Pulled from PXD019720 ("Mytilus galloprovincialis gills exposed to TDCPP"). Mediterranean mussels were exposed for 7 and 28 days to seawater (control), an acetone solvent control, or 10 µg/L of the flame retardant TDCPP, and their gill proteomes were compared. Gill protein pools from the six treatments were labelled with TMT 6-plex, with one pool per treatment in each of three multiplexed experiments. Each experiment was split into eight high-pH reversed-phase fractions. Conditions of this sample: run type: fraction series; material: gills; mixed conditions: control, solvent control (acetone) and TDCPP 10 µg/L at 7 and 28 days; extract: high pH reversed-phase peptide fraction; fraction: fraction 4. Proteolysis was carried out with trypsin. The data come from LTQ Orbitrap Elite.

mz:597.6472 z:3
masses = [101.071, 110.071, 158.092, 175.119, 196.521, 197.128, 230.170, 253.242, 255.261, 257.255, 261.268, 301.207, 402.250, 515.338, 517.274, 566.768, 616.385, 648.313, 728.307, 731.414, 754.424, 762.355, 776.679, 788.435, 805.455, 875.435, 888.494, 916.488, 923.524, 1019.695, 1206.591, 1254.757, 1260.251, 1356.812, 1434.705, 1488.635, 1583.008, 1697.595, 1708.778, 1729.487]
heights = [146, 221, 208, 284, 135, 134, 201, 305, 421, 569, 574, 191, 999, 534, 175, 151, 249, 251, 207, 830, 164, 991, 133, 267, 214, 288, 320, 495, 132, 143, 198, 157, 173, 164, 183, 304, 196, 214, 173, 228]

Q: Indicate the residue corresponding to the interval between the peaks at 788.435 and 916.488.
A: Observed difference: 128.053. Matching residue: glutamine (Q). Residue mass: 128.059.

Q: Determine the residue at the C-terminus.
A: That is arginine (R).

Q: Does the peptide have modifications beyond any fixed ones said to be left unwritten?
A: Yes, it has a TMT 6/10/11-plex tag on the N-terminus.

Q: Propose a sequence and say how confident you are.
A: [TMT6plex]-ATLTDGQINMDIGGR [99%]

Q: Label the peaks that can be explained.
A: 175.119 y1 +R | 517.274 y5 | 648.313 y6 +M | 762.355 y7 +N | 875.435 y8 +I | 301.207 b1 +[TMT6plex]-A | 402.250 b2 +T | 515.338 b3 +L | 616.385 b4 +T | 731.414 b5 +D | 788.435 b6 +G | 916.488 b7 +Q | 158.092 y1-NH3 | 888.494 a7 | 101.071 immonium Q | 230.170 tag ion

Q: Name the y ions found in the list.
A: y1, y5, y6, y7 and y8.